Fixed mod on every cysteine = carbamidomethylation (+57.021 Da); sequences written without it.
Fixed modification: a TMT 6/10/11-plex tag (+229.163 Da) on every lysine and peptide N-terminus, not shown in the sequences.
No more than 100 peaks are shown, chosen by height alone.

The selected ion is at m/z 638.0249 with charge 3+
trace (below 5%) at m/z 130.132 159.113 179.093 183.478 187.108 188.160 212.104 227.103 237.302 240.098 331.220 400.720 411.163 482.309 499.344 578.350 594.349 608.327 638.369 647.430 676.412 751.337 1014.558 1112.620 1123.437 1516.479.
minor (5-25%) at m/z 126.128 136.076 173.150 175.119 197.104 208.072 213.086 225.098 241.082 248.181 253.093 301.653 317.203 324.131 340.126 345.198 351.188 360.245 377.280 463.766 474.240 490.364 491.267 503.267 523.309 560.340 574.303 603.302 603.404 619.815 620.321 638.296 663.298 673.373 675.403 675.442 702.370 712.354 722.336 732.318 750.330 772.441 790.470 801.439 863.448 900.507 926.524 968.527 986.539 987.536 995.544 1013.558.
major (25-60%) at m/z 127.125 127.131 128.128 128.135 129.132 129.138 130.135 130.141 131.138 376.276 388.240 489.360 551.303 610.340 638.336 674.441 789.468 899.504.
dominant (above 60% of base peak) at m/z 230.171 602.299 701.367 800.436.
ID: DEQVVVSHDANLK
Reliability: near certain, 99%
PTMs: only the fixed ones; Formula: C77[13C]8H140N20[15N]2O27; Share of listed intensity explained: 74%; Species: Mus musculus; Neutral mass: 1911.053 Da; Order taken from the database: none
Annotated peaks:
701.367: b4
602.299: b3
800.436: b5
230.171: intact tag
376.276: y1
130.135: tag reporter
130.141: tag reporter
128.135: tag reporter
789.468: y5
674.441: y4
129.132: tag reporter
128.128: tag reporter
131.138: tag reporter
129.138: tag reporter
127.131: tag reporter
127.125: tag reporter
899.504: b6
489.360: y2
126.128: tag reporter
603.404: y3
673.373: a4
702.370: b4 M+1
225.098: internal-SH
253.093: internal-HD
474.240: b2
317.203: a1
801.439: b5 M+1
772.441: y5-NH3
1013.558: y7
340.126: internal-SHD
574.303: a3
968.527: b7-H2O
790.470: y5 M+1
986.539: b7
619.815: b9 2+
463.766: y6 2+
712.354: b11 2+
603.302: b3 M+1
675.442: y4 M+1
377.280: y1 M+1
987.536: b7 M+1
345.198: b1
490.364: y2 M+1
324.131: internal-HDA
926.524: y6
197.104: internal-SH-CO
900.507: b6 M+1
620.321: b9 2+ M+1
995.544: y7-H2O
1014.558: y7 M+1
130.132: tag reporter
159.113: internal-VS-CO
411.163: internal-SHDA
1112.620: y8
187.108: internal-VS

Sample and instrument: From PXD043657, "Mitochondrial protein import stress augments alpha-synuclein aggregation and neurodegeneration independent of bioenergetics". The sample derives from Mus musculus. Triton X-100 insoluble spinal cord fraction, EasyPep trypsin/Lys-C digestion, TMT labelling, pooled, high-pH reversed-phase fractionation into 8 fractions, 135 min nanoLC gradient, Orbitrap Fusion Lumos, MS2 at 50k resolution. Experimental condition: material: spinal cord, Triton X-100 insoluble fraction; extract: 0.5% Triton X-100 insoluble fraction. The digestion used trypsin. Mass spectrometer used: Orbitrap Fusion Lumos.